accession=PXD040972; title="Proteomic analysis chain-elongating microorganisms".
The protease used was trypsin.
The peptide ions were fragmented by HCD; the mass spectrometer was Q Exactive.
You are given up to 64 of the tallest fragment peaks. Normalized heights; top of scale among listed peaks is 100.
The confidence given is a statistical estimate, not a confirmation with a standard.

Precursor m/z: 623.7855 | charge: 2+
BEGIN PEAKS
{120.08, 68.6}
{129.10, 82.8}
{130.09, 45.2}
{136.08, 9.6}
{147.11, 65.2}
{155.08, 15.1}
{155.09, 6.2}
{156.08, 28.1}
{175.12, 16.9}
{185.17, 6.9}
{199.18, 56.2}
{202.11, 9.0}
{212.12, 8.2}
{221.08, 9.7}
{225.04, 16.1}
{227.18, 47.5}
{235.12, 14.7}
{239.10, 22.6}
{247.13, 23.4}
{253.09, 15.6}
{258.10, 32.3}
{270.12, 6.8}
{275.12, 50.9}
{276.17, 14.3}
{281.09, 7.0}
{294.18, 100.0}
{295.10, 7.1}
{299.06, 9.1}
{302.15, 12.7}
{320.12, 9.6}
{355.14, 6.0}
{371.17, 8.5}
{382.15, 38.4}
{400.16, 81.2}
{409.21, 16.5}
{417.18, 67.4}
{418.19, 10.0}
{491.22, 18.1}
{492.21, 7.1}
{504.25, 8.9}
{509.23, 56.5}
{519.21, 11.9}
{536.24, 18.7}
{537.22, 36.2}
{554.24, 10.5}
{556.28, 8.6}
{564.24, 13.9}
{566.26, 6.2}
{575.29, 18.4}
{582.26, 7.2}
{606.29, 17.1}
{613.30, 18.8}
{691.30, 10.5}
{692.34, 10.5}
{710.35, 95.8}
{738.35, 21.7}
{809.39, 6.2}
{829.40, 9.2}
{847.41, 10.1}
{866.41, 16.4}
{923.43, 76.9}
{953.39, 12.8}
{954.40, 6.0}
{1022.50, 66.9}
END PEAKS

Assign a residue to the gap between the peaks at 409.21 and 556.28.
The interval measures 147.07 and matches phenylalanine (F), residue mass 147.07.

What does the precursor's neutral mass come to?
Take the m/z, subtract 1.00728, multiply what remains by 2, and you get 1245.556 Da.

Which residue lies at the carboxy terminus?
K = lysine.

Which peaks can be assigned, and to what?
{"Imm-F": 120.08, "y1-H2O": 129.10, "y1-NH3": 130.09, "y1": 147.11, "y2-H2O": 276.17, "y2": 294.18, "internal PGF": 302.15, "internal GFD": 320.12, "b3-H2O": 382.15, "b3": 400.16, "y3": 409.21, "internal PGFD": 417.18, "a4": 509.23, "b4-H2O": 519.21, "b4": 537.22, "y4": 556.28, "internal PGFDF": 564.24, "y5": 613.30, "b6": 691.30, "y6-H2O": 692.34, "y6": 710.35, "y7-H2O": 829.40, "y7": 847.41, "b8": 953.39}

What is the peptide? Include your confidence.
FDHHPGFDFK
Conf.: very high, 99%

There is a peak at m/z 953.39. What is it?
The m/z 953.39 peak is b8, meaning the first 8 residues (FDHHPGFD), charge 1+.